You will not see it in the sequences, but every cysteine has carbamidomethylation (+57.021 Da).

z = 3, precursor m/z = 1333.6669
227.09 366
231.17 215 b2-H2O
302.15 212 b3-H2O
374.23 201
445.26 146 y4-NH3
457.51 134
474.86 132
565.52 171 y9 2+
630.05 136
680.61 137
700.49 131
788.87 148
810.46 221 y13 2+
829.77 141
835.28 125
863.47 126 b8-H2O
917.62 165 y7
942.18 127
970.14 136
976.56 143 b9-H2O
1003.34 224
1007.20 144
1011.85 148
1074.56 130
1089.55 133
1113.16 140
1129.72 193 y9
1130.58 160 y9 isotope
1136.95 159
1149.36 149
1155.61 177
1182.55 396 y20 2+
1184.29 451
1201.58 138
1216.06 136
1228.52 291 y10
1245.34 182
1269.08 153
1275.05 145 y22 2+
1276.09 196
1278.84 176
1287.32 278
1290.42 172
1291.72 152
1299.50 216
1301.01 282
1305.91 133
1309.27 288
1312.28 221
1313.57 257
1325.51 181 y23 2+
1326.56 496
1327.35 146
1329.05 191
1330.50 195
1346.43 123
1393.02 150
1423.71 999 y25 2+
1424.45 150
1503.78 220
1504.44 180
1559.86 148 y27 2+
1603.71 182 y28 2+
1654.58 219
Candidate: FTAPEFTSLCPVTGQPDFATLVIDYVPDRWLVESK
Posterior probability: 90%
Mods: only the fixed ones
Formula: C185H276N42O55S
Intensity explained: 32%
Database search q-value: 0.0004
Protein's organism: Methylorubrum extorquens
Neutral mass: 3997.979 Da
Residues the ladder does not order: F1-T7, L9-C10, P11-V12, G14-Q15, P16-V22, I23-Y25, P27-D28, R29-K35

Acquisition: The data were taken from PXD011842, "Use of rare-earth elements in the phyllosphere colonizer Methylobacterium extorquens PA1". The sample was obtained from Methylorubrum extorquens PA1. Experimental condition: strain: PA1; material: bacterial cells. Proteolytic enzyme: trypsin. Instrument and fragmentation method: Orbitrap Fusion, HCD. MS2 resolution: low (0.5 m/z tolerance).